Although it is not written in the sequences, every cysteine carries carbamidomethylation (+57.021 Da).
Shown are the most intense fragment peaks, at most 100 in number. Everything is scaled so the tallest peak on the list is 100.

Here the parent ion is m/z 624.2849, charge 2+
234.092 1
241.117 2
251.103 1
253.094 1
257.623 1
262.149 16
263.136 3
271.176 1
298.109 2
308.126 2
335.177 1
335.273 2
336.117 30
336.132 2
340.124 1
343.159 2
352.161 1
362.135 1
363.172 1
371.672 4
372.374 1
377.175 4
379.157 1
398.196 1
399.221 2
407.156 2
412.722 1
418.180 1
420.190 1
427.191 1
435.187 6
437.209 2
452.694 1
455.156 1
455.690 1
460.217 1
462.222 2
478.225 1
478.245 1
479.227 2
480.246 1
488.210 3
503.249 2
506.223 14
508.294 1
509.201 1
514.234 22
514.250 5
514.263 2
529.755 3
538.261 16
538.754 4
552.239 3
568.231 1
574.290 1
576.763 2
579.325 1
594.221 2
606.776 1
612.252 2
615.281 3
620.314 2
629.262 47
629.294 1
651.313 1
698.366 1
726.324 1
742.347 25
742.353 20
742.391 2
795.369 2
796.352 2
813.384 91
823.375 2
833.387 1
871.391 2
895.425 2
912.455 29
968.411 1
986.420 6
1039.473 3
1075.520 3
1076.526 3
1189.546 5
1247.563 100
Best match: GDYVALDHDSR
Estimated probability: 99%
Mods: none
Elemental formula: C52H78N16O20
Monoisotopic mass: 1246.5578 Da
Matched intensity: 79%
Organism: Caulobacter vibrioides
Termini: one end was not made by the enzyme
Assigned peaks: 253.094 [internal-DH], 262.149 [y2], 263.136 [internal-YV], 308.126 [a3], 336.117 [b3], 340.124 [internal-HDS], 377.175 [y3], 399.221 [internal-VALD], 427.191 [b8-H2O++], 435.187 [b4], 488.210 [b5-H2O], 506.223 [b5], 514.234 [y4], 538.261 [y9++], 615.281 [prec-H2O++], 629.262 [y5], 742.347 [y6], 795.369 [y7-H2O], 796.352 [y7-NH3], 813.384 [y7], 871.391 [b8], 895.425 [y8-NH3], 912.455 [y8], 968.411 [b9-H2O], 986.420 [b9], 1075.520 [y9], 1076.526 [y9 isotope], 1247.563 [prec]

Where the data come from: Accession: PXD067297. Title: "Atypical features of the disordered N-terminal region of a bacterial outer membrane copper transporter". Sample species: Caulobacter vibrioides NA1000. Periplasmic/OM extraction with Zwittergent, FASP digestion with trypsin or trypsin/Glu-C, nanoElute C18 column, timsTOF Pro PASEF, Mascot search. Recorded for this sample: strain: NA1000; medium: PYE. Proteolysis was carried out with trypsin. The measurements were made on timsTOF Pro.